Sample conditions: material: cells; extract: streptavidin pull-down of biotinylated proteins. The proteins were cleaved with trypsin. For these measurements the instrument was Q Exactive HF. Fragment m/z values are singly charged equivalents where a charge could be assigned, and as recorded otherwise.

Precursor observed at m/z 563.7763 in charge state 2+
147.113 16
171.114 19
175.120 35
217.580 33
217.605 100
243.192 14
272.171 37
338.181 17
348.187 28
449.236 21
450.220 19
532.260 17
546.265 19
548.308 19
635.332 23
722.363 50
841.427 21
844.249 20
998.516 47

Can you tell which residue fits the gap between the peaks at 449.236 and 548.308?
A residue mass of 99.068, that of valine (V), matches the observed gap of 99.072.

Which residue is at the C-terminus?
Lysine (K)

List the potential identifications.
{"IGSM[Oxidation]SSVTSNK": 0.99}

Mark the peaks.
147.113: y1, 348.187: y3, 449.236: y4, 548.308: y5, 635.332: y6, 722.363: y7, 171.114: b2

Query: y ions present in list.
y1, y3, y4, y5, y6 and y7.

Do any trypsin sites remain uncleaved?
No missed cleavages.

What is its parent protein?
Protein ITPRID2 (ITPRID2, P28290), residues 268 to 278.